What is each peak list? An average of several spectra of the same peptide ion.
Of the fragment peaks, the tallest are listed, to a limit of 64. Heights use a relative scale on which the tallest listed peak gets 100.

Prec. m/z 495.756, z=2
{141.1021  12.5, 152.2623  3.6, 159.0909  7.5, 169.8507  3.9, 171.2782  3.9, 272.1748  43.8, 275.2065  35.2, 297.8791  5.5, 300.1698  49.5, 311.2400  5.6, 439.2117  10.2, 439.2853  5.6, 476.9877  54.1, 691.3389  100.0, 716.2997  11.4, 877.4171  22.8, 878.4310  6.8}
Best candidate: IWWDDKK, probability 0.95
Formula: C48H67N11O12
Backbone bonds with an ion: 3 of 6
Residues whose order the peaks leave open: W3-D5
Matched peaks:
{141.1021  12.5 (unknown), 152.2623  3.6 (unknown), 159.0909  7.5 (imm W), 169.8507  3.9 (unknown), 171.2782  3.9 (unknown), 272.1748  43.8 (a2), 275.2065  35.2 (y2), 297.8791  5.5 (unknown), 300.1698  49.5 (b2), 311.2400  5.6 (unknown), 439.2117  10.2 (y6(2+)), 439.2853  5.6 (unknown), 476.9877  54.1 (unknown), 691.3389  100.0 (y5), 716.2997  11.4 (b5), 877.4171  22.8 (y6), 878.4310  6.8 (y6 iso1)}

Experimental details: Fragmentation by HCD.